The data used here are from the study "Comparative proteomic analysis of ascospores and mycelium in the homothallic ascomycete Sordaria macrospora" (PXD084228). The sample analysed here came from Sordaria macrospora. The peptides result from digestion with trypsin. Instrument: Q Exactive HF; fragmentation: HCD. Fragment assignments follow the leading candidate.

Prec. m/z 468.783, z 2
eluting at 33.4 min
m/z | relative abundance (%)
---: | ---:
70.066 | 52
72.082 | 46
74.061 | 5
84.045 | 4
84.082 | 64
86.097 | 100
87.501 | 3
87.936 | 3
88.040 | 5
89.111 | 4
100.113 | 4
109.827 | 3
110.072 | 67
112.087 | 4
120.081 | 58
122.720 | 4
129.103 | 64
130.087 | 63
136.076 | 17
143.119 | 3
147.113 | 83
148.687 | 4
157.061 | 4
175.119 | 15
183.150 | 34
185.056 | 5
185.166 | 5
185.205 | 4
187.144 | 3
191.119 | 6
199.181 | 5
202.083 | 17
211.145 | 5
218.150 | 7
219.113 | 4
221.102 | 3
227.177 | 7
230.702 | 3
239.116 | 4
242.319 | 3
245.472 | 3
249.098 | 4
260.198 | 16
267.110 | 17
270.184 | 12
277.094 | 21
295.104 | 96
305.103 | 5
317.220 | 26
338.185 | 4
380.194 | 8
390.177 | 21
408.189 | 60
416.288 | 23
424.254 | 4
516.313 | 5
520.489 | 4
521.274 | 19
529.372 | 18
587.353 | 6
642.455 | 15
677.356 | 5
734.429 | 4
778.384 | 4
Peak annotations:
147.113  y1
260.198  y2
317.220  y3
416.288  y4
529.372  y5
642.455  y6
295.104  b2
408.189  b3
521.274  b4
677.356  b6
129.103  y1-H2O
130.087  y1-NH3
277.094  b2-H2O
390.177  b3-H2O
267.110  a2
380.194  a3
199.181  internal-II-CO
227.177  internal-II
270.184  internal-IVG
72.082  imm. V
84.045  imm. E-H2O
84.082  imm. K-NH3
86.097  imm. L/I
110.072  imm. H
What it could be:
- (fo)-EHIIVGLK (0.80)